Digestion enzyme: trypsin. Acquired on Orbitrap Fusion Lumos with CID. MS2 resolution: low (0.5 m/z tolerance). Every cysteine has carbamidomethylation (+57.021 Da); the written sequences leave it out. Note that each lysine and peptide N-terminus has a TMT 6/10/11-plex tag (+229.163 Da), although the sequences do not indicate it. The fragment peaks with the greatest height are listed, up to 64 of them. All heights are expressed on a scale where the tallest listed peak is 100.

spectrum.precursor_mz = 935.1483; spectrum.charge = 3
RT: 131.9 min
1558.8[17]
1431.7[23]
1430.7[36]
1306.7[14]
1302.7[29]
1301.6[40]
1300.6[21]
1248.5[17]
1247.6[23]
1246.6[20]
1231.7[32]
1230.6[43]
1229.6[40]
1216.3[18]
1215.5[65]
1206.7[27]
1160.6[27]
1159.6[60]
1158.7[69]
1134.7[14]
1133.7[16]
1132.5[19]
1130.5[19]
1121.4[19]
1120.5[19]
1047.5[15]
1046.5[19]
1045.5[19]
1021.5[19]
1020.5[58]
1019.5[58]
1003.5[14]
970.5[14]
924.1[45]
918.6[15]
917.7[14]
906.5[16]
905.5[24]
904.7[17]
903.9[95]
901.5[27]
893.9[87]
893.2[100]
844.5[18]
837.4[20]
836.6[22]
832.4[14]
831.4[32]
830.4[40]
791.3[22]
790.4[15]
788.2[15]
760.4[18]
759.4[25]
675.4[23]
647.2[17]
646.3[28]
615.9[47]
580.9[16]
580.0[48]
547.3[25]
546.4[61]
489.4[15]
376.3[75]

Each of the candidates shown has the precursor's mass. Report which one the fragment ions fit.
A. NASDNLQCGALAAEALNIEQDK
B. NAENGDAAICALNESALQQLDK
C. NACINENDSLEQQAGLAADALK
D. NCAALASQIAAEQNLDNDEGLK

Option D.

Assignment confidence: 99%
Annotation: {"b15++": 893.2, "y1": 376.3, "y3": 546.4, "y7": 1019.5, "y21++": 1230.6, "b6": 830.4, "b10": 1229.6, "b4": 646.3, "b5": 759.4, "y4": 675.4, "b14++": 836.6, "b11": 1300.6, "y9": 1246.6, "b19-H2O++": 1120.5, "y8": 1132.5, "b8": 1045.5, "y8 isotope": 1133.7, "y5": 790.4, "y12++": 788.2, "y2": 489.4}